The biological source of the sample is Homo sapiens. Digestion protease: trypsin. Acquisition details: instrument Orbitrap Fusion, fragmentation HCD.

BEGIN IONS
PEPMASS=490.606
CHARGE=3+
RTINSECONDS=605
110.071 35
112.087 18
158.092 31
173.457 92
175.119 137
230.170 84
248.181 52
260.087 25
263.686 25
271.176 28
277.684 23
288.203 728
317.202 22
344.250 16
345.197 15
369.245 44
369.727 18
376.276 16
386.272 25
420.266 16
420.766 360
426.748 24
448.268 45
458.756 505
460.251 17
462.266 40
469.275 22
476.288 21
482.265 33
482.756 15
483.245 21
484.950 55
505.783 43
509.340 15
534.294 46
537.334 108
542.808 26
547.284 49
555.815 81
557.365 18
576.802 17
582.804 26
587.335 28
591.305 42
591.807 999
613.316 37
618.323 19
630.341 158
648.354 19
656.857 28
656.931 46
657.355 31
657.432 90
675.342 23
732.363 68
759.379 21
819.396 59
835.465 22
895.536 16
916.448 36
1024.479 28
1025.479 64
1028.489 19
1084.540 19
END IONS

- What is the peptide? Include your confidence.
  (tmt)-RPAPSGGASGDLR [0.99]

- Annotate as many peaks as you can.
  - 112.087: imm(R-NH3)
- 158.092: y1-NH3
- 175.119: y1
- 230.170: intact tag
- 260.087: int. SGD
- 271.176: y2-NH3
- 277.684: b3++
- 288.203: y2
- 317.202: b4-H2O++
- 369.727: b5++
- 386.272: b1
- 426.748: b7++
- 460.251: y4
- 462.266: b8++
- 505.783: b9++
- 534.294: b10++
- 537.334: b3-NH3
- 547.284: y5
- 582.804: b11-H2O++
- 591.807: b11++
- 618.323: y6
- 648.354: b12++
- 675.342: y7
- 732.363: y8
- 819.396: y9
- 835.465: b7-NH3
- 916.448: y10
- 1084.540: y12

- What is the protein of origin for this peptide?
  mRNA decay activator protein ZFP36L2 (ZFP36L2, P47974), residues 222 to 234.

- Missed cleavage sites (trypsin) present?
  Count: 0.

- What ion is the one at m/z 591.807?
  m/z 591.807 is due to b11++, that is, the first 11 residues (RPAPSGGASGD), charge 2+.